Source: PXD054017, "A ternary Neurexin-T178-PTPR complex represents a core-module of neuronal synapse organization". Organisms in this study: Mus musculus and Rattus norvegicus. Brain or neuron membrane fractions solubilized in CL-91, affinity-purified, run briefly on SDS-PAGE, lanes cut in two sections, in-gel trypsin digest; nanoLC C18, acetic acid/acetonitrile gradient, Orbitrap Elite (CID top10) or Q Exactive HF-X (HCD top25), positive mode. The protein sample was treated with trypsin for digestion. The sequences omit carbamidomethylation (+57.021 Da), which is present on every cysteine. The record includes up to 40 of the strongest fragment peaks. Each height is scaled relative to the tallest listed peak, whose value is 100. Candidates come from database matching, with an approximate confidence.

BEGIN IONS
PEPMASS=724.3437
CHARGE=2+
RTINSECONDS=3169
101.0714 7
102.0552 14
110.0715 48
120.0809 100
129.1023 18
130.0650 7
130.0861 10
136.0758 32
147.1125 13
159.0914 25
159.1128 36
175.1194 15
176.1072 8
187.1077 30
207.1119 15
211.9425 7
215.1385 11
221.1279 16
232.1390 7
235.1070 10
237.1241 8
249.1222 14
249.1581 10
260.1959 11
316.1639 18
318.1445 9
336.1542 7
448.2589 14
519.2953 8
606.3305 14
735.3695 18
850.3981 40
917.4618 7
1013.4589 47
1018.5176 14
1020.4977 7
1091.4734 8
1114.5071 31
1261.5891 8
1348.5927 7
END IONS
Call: VSFTYDESAGMLK
Match confidence: secure, 99%
Runners-up: none
Chemical formula: C64H98N14O22S | Monoisotopic mass: 1446.6701 Da | Precursor error: +1.9 ppm | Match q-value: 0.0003 | Protein's organism: Rattus norvegicus | Order not shown by the fragments: V1-S2, G10-M11
Annotation: 102.0552 [imm E]; 120.0809 [imm F]; 129.1023 [y1-H2O]; 130.0861 [y1-NH3]; 136.0758 [imm Y]; 147.1125 [y1]; 159.1128 [a2]; 187.1077 [b2]; 207.1119 [internal SF-CO]; 221.1279 [internal FT-CO]; 235.1070 [internal SF]; 249.1222 [internal FT]; 260.1959 [y2]; 316.1639 [b3-H2O]; 318.1445 [internal SFT-H2O]; 336.1542 [internal SFT]; 448.2589 [y4]; 519.2953 [y5]; 606.3305 [y6]; 735.3695 [y7]; 850.3981 [y8]; 1013.4589 [y9]; 1114.5071 [y10]